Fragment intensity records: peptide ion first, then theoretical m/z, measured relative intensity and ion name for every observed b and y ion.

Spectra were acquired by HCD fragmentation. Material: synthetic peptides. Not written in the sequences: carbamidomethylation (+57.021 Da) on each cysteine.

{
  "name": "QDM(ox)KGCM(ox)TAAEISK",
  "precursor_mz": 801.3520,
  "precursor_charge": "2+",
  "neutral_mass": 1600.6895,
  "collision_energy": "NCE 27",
  "mz_array": [679.809,234.145,1083.481,347.229,628.241,476.271,547.309,1211.576,1368.559,147.113,391.128,1026.459,1255.475,519.223,606.292,618.346,684.783,736.275,866.429,576.245],
  "intensity_array": [1000,600,567,367,333,233,167,167,133,100,100,100,100,67,67,67,67,67,67,33],
  "label": ["y12++","y2+","y10+","y3+","b11++","y4+","y5+","y11+","b12+","y1+","b3+","y9+","b11+","b4+","y11++","y6+","b12++","b6+","y8+","b5+"]
}

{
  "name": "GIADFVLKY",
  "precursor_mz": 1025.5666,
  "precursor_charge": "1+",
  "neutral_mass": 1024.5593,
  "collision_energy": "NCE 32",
  "mz_array": [504.245,603.314,310.176,357.177,171.113,423.260,242.150,522.329,716.398,669.397,784.424,844.493,855.461],
  "intensity_array": [1000,930,860,810,410,410,190,180,130,120,70,60,40],
  "label": ["b5+","b6+","y2+","b4+","b2+","y3+","b3+","y4+","b7+","y5+","y6+","b8+","y7+"]
}

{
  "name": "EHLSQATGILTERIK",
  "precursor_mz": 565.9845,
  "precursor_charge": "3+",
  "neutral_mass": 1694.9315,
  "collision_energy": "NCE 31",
  "mz_array": [759.472,646.388,715.422,658.880,267.109,824.390,929.578,380.240,937.474,147.113,380.193,545.341,666.321,1030.625,323.698,872.556,465.293,515.816,595.283,412.698,551.335,416.298,615.364,783.952,260.197,436.782,467.225,1101.663,298.145,384.188,1050.558],
  "intensity_array": [1000,940,567,463,433,403,328,313,209,194,194,194,149,119,104,104,90,90,90,75,75,60,60,60,45,45,45,45,30,30,30],
  "label": ["y6+","y5+","y13++","y12++","b2+","b8+","y8+","y6++","b9+","y1+","b3+","y4+","b6+","y9+","y5++","y7+","y8++","y9++","b5+","b8++","y10++","y3+","y11++","y14++","y2+","y7++","b4+","y10+","b5++","b7++","b10+"]
}

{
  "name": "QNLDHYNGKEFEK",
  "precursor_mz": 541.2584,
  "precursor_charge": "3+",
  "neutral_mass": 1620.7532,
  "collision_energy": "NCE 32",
  "mz_array": [576.278,147.113,633.791,851.426,552.266,737.383,690.333,1014.489,747.355,423.224,507.748,426.217,276.155,243.109],
  "intensity_array": [1000,880,820,570,440,410,350,350,330,310,310,140,130,70],
  "label": ["y9++","y1+","y10++","y7+","y4+","y6+","y11++","y8+","y12++","y3+","y8++","y7++","y2+","b2+"]
}

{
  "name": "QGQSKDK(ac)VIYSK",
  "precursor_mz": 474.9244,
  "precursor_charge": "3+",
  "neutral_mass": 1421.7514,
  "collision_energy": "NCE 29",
  "mz_array": [397.208,510.292,555.314,234.145,644.300,609.361,147.113,511.798,647.854,894.493,186.087,255.650,779.466,199.108,457.241,390.237,913.474],
  "intensity_array": [1000,980,830,790,650,480,460,320,270,250,240,130,100,50,40,30,30],
  "label": ["y3+","y4+","y9++","y2+","b6+","y5+","y1+","y8++","y11++","y7+","b2+","y4++","y6+","y3++","b8++","y6++","b8+"]
}

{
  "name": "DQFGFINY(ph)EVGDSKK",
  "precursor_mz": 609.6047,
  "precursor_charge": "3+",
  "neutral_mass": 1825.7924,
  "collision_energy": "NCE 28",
  "mz_array": [792.361,718.826,244.093,616.782,534.288,1119.472,690.316,147.113,560.240,1005.429,633.357,362.240,762.399],
  "intensity_array": [1000,970,850,600,470,450,420,270,270,220,200,100,80],
  "label": ["y13++","y12++","b2+","y10++","y5+","y9+","y11++","y1+","y9++","y8+","y6+","y3+","y7+"]
}

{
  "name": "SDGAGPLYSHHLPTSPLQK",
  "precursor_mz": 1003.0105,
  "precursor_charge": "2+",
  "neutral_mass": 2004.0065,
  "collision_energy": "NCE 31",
  "mz_array": [770.441,485.308,1235.580,901.981,1122.496,883.525,837.952,275.171,985.437,1020.584,1244.675,260.088,572.340,809.441,865.928,929.958,147.113,388.255,598.283,717.344,761.346,1157.643,1407.738,388.146,618.294,760.860,873.470,673.388,1520.713,331.125,666.820,704.373,1433.681,1674.896,1730.850,203.066],
  "intensity_array": [1000,600,490,340,290,260,200,190,190,190,190,150,150,150,130,110,90,90,90,90,90,90,90,80,70,60,60,50,50,40,30,30,30,30,30,20],
  "label": ["y7+","y4+","b12+","y17++","b11+","y8+","y15++","y2+","b10+","y9+","y11+","b3+","y5+","y14++","b17++","b18++","y1+","y3+","b7+","b14++","b8+","y10+","y12+","b5+","b12++","b15++","y16++","y6+","b15+","b4+","b13++","y12++","b14+","y15+","b17+","b2+"]
}

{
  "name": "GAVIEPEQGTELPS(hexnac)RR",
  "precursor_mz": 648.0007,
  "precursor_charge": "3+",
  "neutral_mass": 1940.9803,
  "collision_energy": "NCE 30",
  "mz_array": [736.871,801.392,857.934,228.134,341.218,623.823,907.468,688.344,470.261,559.794,129.066,175.119,311.169],
  "intensity_array": [1000,430,420,190,40,40,40,30,20,20,10,10,10],
  "label": ["y11++","y12++","y13++","b3+","b4+","y9++","y14++","y10++","b5+","y8++","b2+","y1+","y3++"]
}

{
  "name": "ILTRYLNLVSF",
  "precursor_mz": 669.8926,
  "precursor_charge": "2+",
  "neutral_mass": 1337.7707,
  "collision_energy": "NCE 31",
  "mz_array": [253.118,987.599,1086.667,874.515,166.086,437.761,494.303,760.472,227.175,587.353,1173.699,1112.610,352.187,484.324,647.388,1011.562],
  "intensity_array": [1000,930,800,740,430,300,160,130,90,90,80,60,40,40,40,20],
  "label": ["y2+","b8+","b9+","b7+","y1+","b7++","b8++","b6+","b2+","b10++","b10+","y9+","y3+","b4+","b5+","y8+"]
}